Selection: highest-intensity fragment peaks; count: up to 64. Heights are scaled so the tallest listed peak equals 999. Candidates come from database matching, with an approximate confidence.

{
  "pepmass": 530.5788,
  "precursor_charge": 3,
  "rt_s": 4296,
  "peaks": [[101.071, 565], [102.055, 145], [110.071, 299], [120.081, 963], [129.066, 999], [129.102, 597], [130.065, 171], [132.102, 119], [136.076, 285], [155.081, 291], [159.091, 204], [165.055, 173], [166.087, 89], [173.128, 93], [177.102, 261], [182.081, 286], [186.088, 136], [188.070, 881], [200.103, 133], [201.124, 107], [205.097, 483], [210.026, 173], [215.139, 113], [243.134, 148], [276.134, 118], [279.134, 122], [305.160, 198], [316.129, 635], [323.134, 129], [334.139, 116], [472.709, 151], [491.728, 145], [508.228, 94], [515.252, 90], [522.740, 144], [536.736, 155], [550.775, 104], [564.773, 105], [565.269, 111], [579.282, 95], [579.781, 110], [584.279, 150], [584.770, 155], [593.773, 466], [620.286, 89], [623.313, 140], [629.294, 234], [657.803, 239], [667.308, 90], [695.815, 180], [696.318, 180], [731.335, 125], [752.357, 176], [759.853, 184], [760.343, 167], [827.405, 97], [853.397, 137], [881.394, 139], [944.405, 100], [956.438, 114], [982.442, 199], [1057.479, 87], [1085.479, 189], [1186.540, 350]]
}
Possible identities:
1. AGAGFTEEKDHLEW	firm
PTMs: none | Formula: C71H100N18O24 | Calculated monoisotopic mass: 1588.7158 Da | Share of listed intensity explained: 52% | Bonds covered: 11 of 13 | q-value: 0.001 | From protein: Protein-serine O-palmitoleoyltransferase porcupine (PORCN, Q9H237) | Position in protein: 269-282 | Measured neutral mass: 1588.715 Da | Order not fixed by the main ion series: K9-D10, H11-L12
Assigned peaks: 101.071 = a2, 102.055 = imm(E), 110.071 = imm(H), 120.081 = imm(F), 129.066 = b2, 159.091 = imm(W), 186.088 = int. GAG, 200.103 = b3, 205.097 = y1, 215.139 = int. LE-CO, 243.134 = int. LE, 276.134 = int. AGF, 316.129 = y2-H2O, 334.139 = y2, 584.279 = y4, 584.770 = y9-H2O++, 593.773 = y9++, 620.286 = b12-NH3++, 667.308 = y10++, 695.815 = y11++, 696.318 = y11++ 13C, 731.335 = y12++, 759.853 = y13++, 827.405 = y6, 956.438 = y7, 1085.479 = y8, 1186.540 = y9

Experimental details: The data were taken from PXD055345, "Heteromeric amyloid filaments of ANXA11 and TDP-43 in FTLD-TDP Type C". Origin (species): Homo sapiens. The digesting enzyme was chymotrypsin. These are HCD spectra acquired on Q Exactive Plus.